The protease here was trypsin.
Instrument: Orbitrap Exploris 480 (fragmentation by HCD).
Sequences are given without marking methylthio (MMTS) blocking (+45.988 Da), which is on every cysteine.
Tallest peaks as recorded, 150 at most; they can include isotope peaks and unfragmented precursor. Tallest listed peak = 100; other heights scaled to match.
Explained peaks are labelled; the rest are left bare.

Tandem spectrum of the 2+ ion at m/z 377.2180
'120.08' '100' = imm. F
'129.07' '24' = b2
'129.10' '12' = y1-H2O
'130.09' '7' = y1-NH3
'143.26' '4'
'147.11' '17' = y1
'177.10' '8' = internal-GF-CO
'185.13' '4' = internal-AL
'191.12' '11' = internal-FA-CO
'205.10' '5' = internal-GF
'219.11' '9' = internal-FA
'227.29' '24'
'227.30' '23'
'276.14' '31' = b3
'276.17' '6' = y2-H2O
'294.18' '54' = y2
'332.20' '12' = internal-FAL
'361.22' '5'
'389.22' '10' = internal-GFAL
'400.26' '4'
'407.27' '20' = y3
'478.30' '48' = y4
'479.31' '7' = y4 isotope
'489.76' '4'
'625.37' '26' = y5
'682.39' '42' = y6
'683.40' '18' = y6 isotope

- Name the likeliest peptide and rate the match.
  {"AGFALFK": 0.99}

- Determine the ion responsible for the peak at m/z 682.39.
  m/z 682.39 is y6: the last 6 residues (GFALFK), charge 1+.